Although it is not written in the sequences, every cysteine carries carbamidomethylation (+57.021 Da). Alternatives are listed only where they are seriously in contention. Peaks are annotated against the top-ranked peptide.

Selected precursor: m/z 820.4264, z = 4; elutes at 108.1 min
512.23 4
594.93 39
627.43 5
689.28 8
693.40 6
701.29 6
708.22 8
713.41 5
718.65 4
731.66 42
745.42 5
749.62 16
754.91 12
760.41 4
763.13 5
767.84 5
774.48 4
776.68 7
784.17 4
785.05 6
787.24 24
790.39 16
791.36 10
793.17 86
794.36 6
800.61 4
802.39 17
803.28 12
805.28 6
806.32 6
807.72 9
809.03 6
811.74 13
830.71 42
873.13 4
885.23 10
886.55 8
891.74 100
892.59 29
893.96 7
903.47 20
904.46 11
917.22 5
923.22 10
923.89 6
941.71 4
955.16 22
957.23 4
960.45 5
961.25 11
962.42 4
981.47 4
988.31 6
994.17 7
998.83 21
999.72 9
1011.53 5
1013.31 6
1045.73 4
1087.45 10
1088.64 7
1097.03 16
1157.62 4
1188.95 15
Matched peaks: [(807.72, "y15^2"), (891.74, "y17^2 +PA"), (594.93, "y17^3"), (998.83, "y19^2 +DV"), (1097.03, "y21^2 +PV"), (731.66, "y21^3"), (1188.95, "y23^2 +PS"), (793.17, "y23^3"), (830.71, "y24^3 +L"), (923.22, "y26^3 +DY"), (512.23, "b5"), (627.43, "b6 +D"), (790.39, "b7 +Y"), (903.47, "b8 +L"), (1087.45, "b10 +PS"), (749.62, "b14^2"), (791.36, "b7 M+1"), (904.46, "b8 M+1")]
Interpretation: LDAVIDYLPSPVDVPAINGILDDGKDTPAER
Chance of being right: 90%
Modified residues: none
Elemental formula: C145H232N36O50
Monoisotopic mass: 3277.6718 Da
Explained intensity: 57%
Species: Escherichia coli
Observed mass: 3277.676 Da
Cleavage: one end was not made by the enzyme

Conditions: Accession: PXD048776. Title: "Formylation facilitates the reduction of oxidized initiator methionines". Organism: Escherichia coli. Peptides were generated by digestion with trypsin. Fragmentation: CID. Fragment tolerance: 0.5 m/z.